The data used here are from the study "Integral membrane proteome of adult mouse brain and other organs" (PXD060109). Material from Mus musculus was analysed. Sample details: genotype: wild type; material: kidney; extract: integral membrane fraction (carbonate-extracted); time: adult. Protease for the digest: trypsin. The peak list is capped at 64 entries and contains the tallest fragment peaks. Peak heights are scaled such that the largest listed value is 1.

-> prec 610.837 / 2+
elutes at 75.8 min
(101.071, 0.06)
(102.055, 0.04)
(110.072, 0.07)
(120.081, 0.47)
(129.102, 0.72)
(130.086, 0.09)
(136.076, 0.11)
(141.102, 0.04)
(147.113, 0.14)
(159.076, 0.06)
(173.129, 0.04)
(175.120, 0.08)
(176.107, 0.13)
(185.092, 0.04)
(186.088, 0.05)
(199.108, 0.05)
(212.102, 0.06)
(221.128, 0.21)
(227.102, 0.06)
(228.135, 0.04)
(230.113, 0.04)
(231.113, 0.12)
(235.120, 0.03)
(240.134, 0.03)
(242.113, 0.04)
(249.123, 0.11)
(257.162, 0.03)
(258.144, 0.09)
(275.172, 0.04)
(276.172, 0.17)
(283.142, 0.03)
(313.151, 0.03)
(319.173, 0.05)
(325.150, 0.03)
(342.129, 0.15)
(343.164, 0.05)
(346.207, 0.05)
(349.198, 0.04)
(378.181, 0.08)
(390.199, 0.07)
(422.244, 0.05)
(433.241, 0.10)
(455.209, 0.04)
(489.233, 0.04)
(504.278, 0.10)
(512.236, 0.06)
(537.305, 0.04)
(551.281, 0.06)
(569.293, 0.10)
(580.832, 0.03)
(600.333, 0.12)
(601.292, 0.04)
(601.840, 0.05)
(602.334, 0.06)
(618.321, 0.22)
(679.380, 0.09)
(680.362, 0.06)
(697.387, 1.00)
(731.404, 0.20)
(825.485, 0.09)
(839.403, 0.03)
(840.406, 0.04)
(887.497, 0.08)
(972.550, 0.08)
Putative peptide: FTFKPPINEK
Chance of being right: 99%
Residues whose order the peaks leave open: P6-I7, N8-E9
Assignments:
697.387  y6
129.102  y1-H2O
120.081  Imm-F
221.128  a2
276.172  internal-FK
147.113  y1
231.113  b2-H2O
600.333  y5
249.123  b2
258.144  y2-H2O
825.485  y7
130.086  y1-NH3
679.380  y6-H2O
972.550  y8
378.181  b3-H2O
390.199  y3
680.362  y6-NH3
551.281  internal-PPINE
349.198  y6(2+)
537.305  y9(2+)
228.135  internal-IN
102.055  Imm-E